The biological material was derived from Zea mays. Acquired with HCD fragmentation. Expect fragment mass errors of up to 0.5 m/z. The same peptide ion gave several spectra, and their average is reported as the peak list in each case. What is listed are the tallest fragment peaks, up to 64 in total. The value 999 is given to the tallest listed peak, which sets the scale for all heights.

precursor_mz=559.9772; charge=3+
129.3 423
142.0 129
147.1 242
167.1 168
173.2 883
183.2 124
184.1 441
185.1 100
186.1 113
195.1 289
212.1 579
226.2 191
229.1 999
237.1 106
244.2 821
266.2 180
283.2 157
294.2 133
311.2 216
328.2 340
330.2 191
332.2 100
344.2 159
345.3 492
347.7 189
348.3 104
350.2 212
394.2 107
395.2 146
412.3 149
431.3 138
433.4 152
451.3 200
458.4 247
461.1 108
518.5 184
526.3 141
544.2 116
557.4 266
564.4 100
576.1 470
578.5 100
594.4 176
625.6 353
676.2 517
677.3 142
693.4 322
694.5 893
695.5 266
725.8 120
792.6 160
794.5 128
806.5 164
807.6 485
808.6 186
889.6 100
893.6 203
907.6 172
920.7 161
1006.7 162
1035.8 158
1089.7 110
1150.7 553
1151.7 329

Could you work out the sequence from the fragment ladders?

For the precursor at m/z 559.9772 in charge state 3+, the neutral mass is 1676.910 Da.

y ladder from the C-terminus, baseline water + proton = 19.018:
y1 147.1: +128.1 = K/Q
y2 244.2: +97.1 = P
y3 345.3: +101.1 = T
y4 458.4: +113.1 = L/I
y5 557.4: +99.0 = V
y6 694.5: +137.1 = H
y7 807.6: +113.1 = L/I
y8 920.7: +113.1 = L/I
y9 1035.8: +115.1 = D
y10 1150.7: +114.9 = D
Spacing between the final y ion and MH+: 527.2 = a gap, left open

The b-ion series, read from the N-terminus, with a start of 1.007 (one proton):
b2 229.1: +228.1 = tentatively D + L/I, or E + V, or M + P, or N + N, order unknown
b3 328.2: +99.1 = V

Between the cleavages of b 328.2 and y 1150.7, by the precursor mass: 200.0 = tentatively A + E, or C + P, or L/I + S, or T + V, order unknown

From these steps alone: (228.1 Da)V(200.0 Da)DDLLHVLTP(K/Q). L is written for L/I.

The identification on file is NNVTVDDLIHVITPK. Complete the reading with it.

- NN: calculated 228.086, observed 228.1
- TV: calculated 200.116, observed 200.0
The peptide's calculated mass is 1676.910 Da.

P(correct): 0.99
What each peak is: 147.1 y1, 173.2 y3^2+, 212.1 b2-NH3, 226.2 y2-H2O, 229.1 b2, 244.2 y2, 311.2 b3-NH3, 328.2 b3, 345.3 y3, 458.4 y4, 461.1 y8^2+, 518.5 y9^2+, 557.4 y5, 576.1 y10^2+, 625.6 y11^2+, 676.2 y12^2+, 694.5 y6, 695.5 y6 isotope, 725.8 y13^2+, 807.6 y7, 808.6 y7 isotope, 920.7 y8, 1035.8 y9, 1150.7 y10, 1151.7 y10 isotope